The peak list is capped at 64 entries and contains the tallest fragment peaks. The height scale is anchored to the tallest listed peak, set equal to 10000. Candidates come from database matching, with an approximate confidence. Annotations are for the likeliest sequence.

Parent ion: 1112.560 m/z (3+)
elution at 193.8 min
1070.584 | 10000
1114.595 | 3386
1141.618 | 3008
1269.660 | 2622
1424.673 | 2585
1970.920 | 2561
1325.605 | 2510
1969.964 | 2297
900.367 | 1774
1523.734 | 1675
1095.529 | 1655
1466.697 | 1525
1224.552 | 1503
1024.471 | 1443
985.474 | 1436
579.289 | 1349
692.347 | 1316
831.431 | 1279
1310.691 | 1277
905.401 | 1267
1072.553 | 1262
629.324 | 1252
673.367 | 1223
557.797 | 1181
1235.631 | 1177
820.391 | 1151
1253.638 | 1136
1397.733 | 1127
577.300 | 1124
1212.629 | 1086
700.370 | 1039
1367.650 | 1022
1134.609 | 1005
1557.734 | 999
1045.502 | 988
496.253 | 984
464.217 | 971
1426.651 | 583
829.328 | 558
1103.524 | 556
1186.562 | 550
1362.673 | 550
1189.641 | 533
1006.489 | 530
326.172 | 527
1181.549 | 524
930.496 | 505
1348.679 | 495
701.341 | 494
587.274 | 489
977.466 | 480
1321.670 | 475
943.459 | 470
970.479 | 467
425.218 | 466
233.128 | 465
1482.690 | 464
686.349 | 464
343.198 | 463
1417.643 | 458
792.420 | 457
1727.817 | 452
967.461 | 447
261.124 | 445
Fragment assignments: 1070.584 (y10), 1141.618 (y11), 1397.733 (y14), 985.474 (y18^2), 1253.638 (b13), 326.172 (b3-H2O), 1235.631 (b13-H2O), 496.253 (int(PAAGQA))
Putative peptide: ETLLAQ(+0.98)PAAGQATIPEWC(+57.02)QGAAPSGLEGELLR
Assignment confidence: doubtful
Other contenders: ETLLAQPAAGQ(+0.98)ATIPEWC(+57.02)QGAAPSGLEGELLR (doubtful)
Observed mass: 3334.658 Da

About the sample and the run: The sample material stems from Homo sapiens. Recorded for this sample: strain: OVISE; material: cultured cells; genotype: ARID1A mutant with tet-inducible wild-type ARID1A; treatment: vehicle (DMSO); time: 96 h; medium: RPMI 1640 with 10% fetal calf serum. The digest was prepared with trypsin. The method of fragmentation was HCD.